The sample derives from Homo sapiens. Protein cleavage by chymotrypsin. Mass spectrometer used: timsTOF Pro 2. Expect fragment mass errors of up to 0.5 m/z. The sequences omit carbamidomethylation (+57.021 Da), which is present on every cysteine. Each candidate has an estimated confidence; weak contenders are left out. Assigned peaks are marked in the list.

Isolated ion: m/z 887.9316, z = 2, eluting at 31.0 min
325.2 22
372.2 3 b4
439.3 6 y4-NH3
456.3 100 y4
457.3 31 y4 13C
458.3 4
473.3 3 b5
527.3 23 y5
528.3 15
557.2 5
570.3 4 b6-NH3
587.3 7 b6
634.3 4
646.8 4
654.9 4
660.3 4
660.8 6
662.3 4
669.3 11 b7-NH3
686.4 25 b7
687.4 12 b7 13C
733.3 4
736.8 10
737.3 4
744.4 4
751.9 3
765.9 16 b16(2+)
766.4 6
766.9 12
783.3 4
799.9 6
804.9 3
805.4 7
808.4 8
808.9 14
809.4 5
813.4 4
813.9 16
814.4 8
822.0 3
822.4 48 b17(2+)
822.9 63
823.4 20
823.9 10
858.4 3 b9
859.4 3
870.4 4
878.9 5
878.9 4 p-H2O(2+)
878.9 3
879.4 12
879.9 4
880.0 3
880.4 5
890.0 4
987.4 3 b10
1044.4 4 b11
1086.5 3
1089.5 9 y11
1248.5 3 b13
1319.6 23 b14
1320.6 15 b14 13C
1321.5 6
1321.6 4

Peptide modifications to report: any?
No reportable modification.

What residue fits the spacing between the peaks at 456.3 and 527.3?
Taking the difference yields 71.0, in agreement with alanine (A), residue mass 71.0.

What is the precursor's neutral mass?
1773.849 Da, from (m/z − 1.00728) × 2.

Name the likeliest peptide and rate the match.
GKDATNVGDEGGFAPNIL (secure, 99%)

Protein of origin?
Gamma-enolase (ENO2, P09104), residues 201 to 218; the same sequence is also encoded elsewhere (other genes: 2).

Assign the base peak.
The peak at m/z 456.3 is the ion y4, which here means the last 4 residues (PNIL), charge 1+.